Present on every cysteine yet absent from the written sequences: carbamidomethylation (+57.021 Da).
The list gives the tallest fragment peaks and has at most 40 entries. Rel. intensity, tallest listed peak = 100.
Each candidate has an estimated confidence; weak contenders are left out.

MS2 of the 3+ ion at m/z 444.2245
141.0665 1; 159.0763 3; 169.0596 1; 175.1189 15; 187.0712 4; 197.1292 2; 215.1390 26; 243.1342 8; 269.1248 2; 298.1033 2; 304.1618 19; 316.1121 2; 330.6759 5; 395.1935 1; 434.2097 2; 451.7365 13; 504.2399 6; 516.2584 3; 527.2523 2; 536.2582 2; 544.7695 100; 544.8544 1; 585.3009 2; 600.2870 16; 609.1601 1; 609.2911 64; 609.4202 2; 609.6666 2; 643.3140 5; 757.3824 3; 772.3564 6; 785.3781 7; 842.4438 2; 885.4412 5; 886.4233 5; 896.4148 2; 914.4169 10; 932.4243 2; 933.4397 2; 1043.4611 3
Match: LEGELERAEER
ID confidence: 99%
Modified residues: none; Bond coverage: 9 of 10; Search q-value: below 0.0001; Source protein: Tropomyosin alpha-4 chain (TPM4, P67936); Residues the ladder does not order: A8-E9
Identified fragments:
ion	m/z
EG-CO internal	159.0763
EG-H2O internal	169.0596
y1	175.1189
EG internal	187.0712
a2	215.1390
b2	243.1342
EGE-H2O internal	298.1033
y2	304.1618
EGE internal	316.1121
y5++	330.6759
y6++	395.1935
y7++	451.7365
y4	504.2399
y8++	516.2584
y9-NH3++	536.2582
y9++	544.7695
y10-H2O++	600.2870
y10++	609.2911
y5-NH3	643.3140
y6-NH3	772.3564
y7-NH3	885.4412

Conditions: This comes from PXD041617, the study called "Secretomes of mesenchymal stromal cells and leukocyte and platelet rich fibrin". The sample was prepared from Homo sapiens. Experimental condition: material: L-PRF conditioned medium; extract: conditioned medium, 3 kDa ultrafiltration. The proteins underwent trypsin digestion. Measured on LTQ Orbitrap Elite (HCD).